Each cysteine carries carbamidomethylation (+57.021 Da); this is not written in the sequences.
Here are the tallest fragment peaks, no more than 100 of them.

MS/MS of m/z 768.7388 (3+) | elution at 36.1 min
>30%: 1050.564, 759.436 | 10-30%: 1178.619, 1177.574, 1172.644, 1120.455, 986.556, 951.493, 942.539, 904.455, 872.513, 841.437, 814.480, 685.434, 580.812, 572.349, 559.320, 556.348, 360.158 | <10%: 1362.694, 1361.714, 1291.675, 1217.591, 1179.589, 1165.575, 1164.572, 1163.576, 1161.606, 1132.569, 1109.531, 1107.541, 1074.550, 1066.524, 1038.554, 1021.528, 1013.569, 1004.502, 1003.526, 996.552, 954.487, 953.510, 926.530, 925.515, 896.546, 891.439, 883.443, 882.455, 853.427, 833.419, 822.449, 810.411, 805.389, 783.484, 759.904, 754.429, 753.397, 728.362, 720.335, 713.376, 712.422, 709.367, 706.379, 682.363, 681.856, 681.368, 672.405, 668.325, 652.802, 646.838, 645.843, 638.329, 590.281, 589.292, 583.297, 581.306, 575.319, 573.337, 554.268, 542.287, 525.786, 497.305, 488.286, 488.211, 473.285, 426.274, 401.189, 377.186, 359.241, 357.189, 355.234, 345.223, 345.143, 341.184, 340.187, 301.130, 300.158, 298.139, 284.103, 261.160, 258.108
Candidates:
#1 LIQAASQEYQWNISLAELAR: 99%
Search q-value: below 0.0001 | Organism: Myxococcus xanthus
Marked peaks: [(359.241, "y3"), (488.286, "y4"), (559.320, "y5"), (672.405, "y6"), (759.436, "y7"), (872.513, "y8"), (986.556, "y9"), (1172.644, "y10"), (904.455, "y15(2+)"), (355.234, "b3"), (426.274, "b4"), (497.305, "b5"), (841.437, "b8"), (1004.502, "b9"), (1132.569, "b10"), (542.287, "y5-NH3"), (345.143, "int SQE")]
Looks chimeric with: TSAGAHLALEPELAQEIVQAVR, charge 3, m/z 768.42; its peaks: y3 345.223, y4 473.285, y5 572.349, b7 638.329, y6 685.434, b8 709.367, y7 814.480, b9 822.449, y8 942.539, b10 951.493, y9 1013.569, b14 1361.714

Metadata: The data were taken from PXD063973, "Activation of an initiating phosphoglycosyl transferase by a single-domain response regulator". organism=Myxococcus xanthus DK 1622. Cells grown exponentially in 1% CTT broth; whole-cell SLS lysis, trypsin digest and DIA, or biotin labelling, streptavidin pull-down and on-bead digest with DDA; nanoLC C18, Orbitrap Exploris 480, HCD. Recorded for this sample: strain: DK1622 background; material: cells. The digesting enzyme was trypsin. Instrument and fragmentation method: Orbitrap Exploris 480, HCD.